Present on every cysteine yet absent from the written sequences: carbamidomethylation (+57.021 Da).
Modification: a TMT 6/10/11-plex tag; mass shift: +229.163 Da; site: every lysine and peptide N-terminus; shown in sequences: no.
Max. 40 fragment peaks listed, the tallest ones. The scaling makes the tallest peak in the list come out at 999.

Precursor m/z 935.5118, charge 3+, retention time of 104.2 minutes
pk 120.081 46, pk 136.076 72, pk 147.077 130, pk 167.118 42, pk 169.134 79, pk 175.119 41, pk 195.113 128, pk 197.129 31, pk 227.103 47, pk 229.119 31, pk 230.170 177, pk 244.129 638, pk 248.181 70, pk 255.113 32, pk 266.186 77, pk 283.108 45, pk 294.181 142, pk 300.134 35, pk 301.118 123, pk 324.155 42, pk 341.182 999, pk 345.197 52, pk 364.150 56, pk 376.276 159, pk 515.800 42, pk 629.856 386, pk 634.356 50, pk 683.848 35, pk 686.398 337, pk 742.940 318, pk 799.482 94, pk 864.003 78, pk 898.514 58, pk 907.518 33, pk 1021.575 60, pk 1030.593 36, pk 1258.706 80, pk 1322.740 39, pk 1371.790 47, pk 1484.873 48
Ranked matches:
1) DKQAELDLLIESLDEPPVPPQ - very high, 99%
Mods: only the fixed ones | Monoisotopic mass: 2803.5261 Da | Share of listed intensity explained: 84% | Species: Synechococcus elongatus
Fragment assignments: 147.077 y1 | 167.118 internal-PP-CO | 169.134 internal-PV-CO | 195.113 internal-PP | 197.129 internal-PV | 227.103 y2-NH3 | 229.119 internal-LD | 230.170 intact tag | 244.129 y2 | 294.181 internal-PPV | 324.155 y3-NH3 | 341.182 y3 | 345.197 b1 | 515.800 b5++ | 629.856 b7++ | 634.356 y6 | 686.398 b8++ | 742.940 b9++ | 799.482 b10++ | 864.003 b11++ | 898.514 b12-H2O++ | 907.518 b12++ | 1021.575 b14++ | 1030.593 b5 | 1258.706 b7 | 1371.790 b8 | 1484.873 b9

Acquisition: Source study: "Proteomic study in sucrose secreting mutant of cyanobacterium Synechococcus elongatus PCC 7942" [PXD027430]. The sample was sourced from Synechococcus elongatus PCC 7942 = FACHB-805. The sample: strain: PCC 7942. Digestion: trypsin. Analysis was carried out on Q Exactive HF.